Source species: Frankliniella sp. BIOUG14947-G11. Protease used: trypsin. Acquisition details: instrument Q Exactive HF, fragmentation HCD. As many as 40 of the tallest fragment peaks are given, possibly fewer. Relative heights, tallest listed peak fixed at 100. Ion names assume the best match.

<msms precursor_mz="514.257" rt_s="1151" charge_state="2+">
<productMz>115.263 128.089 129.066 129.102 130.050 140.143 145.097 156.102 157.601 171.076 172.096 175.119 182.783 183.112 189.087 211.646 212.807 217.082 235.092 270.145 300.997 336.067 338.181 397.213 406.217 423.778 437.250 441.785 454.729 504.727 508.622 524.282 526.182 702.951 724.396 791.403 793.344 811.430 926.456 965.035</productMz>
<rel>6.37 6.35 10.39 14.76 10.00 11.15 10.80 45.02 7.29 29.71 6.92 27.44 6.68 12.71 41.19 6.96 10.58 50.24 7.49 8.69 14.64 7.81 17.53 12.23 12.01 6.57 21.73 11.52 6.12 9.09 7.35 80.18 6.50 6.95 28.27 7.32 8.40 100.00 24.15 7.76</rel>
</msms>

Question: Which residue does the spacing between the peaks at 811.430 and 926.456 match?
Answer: Here the gap is 115.026, a match for aspartate (D) with its residue mass of 115.027.

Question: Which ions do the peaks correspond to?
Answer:
y1: 175.119
y2: 338.181
y3: 437.250
y4: 524.282
y5: 724.396
y6: 811.430
y6(2+): 406.217
y7: 926.456
b2: 217.082
y6-H2O(2+): 397.213
y7-H2O(2+): 454.729
a2: 189.087

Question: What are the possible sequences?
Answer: TDSK(lac)SVYR (90%)

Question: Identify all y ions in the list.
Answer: y1, y2, y3, y4, y5, y6 and y7.